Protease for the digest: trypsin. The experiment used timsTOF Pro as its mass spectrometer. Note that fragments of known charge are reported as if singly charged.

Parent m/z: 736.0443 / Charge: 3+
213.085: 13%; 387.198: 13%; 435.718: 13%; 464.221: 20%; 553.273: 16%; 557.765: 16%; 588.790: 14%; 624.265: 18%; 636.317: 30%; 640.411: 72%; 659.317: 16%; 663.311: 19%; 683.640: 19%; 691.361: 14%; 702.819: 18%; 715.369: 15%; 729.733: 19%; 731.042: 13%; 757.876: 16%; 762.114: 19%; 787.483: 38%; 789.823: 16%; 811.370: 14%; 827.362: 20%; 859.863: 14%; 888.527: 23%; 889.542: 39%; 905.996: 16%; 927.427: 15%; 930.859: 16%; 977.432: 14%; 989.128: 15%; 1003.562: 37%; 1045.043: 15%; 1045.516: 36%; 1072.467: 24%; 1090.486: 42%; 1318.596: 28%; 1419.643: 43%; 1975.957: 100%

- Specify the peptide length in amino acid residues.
  Peptide length = 19 residues.

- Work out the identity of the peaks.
  640.411	y6
787.483	y7
888.527	y8
1003.562	y9
663.311	b6
927.427	b8
464.221	b8^2+
1090.486	b9
1318.596	b11
1419.643	b12
1975.957	b17
1072.467	b9-18

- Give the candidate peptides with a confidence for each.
  APDELHYTYLDTFGRPVIV (very strong)

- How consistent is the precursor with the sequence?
  The m/z calculates to 736.0441, so the error is +0.2 ppm.